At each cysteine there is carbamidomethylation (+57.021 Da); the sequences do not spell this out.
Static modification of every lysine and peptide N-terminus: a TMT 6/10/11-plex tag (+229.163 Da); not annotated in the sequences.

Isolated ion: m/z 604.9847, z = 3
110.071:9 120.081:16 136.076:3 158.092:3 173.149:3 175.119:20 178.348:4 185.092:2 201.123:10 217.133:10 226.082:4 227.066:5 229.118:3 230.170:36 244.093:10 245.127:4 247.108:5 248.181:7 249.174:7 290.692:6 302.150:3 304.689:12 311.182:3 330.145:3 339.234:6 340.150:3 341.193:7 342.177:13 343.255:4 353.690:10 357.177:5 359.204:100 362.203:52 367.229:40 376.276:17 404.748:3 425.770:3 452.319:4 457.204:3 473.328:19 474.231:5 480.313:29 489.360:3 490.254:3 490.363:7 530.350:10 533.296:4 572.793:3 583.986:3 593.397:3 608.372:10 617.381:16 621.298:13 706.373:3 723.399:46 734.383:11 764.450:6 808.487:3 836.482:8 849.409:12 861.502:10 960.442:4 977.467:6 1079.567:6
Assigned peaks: 175.119 -> y1, 359.204 -> y3, 474.231 -> y4, 621.298 -> y5, 734.383 -> y6, 849.409 -> y7, 977.467 -> y8, 367.229 -> b1, 480.313 -> b2, 608.372 -> b3, 304.689 -> b3++, 723.399 -> b4, 362.203 -> b4++, 836.482 -> b5, 1079.567 -> b7, 158.092 -> y1-NH3, 245.127 -> y2-NH3, 341.193 -> y3-H2O, 342.177 -> y3-NH3, 457.204 -> y4-NH3, 302.150 -> y5-H2O++, 960.442 -> y8-NH3, 706.373 -> b4-NH3, 353.690 -> b4-NH3++, 339.234 -> a1, 452.319 -> a2, 808.487 -> a5, 185.092 -> int(PS), 201.123 -> int(DL-CO), 229.118 -> int(DL), 244.093 -> int(QD), 357.177 -> int(LQD), 110.071 -> Imm-H, 120.081 -> Imm-F, 230.170 -> whole tag
Best hit: HLQDLQDIFDPSR, 0.60 or HLQDLQDLFDPSR, 0.40
Precursor neutral mass: 1811.932 Da

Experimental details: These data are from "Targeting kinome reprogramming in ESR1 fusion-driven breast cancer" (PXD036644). The study's record names Homo sapiens and Mus musculus. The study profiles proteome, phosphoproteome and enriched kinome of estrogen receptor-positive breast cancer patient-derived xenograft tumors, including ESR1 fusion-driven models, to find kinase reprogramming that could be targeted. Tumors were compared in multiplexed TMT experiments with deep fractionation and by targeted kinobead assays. Protease used: trypsin. Measured on LTQ Orbitrap (HCD).